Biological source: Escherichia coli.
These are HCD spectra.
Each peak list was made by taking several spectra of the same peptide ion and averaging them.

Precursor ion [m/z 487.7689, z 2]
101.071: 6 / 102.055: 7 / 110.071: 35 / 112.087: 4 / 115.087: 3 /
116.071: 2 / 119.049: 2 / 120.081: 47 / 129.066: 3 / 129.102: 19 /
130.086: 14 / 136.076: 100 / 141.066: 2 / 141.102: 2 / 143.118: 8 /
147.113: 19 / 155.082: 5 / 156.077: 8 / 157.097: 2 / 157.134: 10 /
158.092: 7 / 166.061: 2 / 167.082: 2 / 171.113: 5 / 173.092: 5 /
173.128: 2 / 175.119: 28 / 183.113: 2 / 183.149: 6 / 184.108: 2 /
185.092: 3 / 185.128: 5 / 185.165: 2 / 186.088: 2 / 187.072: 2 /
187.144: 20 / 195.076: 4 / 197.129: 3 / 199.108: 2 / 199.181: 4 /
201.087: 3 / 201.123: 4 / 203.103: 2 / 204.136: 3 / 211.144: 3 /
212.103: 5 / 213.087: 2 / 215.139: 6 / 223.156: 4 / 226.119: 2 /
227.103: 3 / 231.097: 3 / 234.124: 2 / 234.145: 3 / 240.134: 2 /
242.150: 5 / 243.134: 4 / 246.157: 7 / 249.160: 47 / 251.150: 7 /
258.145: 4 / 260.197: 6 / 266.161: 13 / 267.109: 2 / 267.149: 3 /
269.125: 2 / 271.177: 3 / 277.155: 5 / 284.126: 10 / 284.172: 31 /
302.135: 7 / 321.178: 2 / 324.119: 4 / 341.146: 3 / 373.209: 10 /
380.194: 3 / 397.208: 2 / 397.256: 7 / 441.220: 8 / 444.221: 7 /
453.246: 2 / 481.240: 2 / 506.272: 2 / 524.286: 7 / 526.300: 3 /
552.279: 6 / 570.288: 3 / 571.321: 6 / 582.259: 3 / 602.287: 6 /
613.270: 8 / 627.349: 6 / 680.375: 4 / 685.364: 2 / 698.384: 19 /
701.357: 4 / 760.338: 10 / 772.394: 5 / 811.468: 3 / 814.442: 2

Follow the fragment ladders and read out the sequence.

Precursor m/z = 487.7689, charge = 2+, neutral mass = 973.523 Da.

y ladder (C-terminus first), start = water + proton (19.018):
y1 147.113: +128.095 = K
y2 284.172: +137.059 = H
y3 397.256: +113.084 = L/I
y4 526.300: +129.044 = E
y5 627.349: +101.049 = T
y6 698.384: +71.035 = A
y7 811.468: +113.084 = L/I
Taking the last y ion from MH+ leaves 163.06 = Y

The matching peptide is YIATELHK; 973.523 Da is its calculated mass. The mass differences alone cannot distinguish L from I.

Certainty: firm
Fragment annotation: imm. E at 102.06, imm. H at 110.07, y1-H2O at 129.10, y1-NH3 at 130.09, imm. Y at 136.08, y1 at 147.11, a2 at 249.16, y2-H2O at 266.16, y2-NH3 at 267.15, b2 at 277.16, int ATE-H2O at 284.13, y2 at 284.17, int ATE at 302.14, int ELH at 380.19, y3 at 397.26, int TELH at 481.24, y4 at 526.30, y5 at 627.35, y6-H2O at 680.38, y6 at 698.38, y7 at 811.47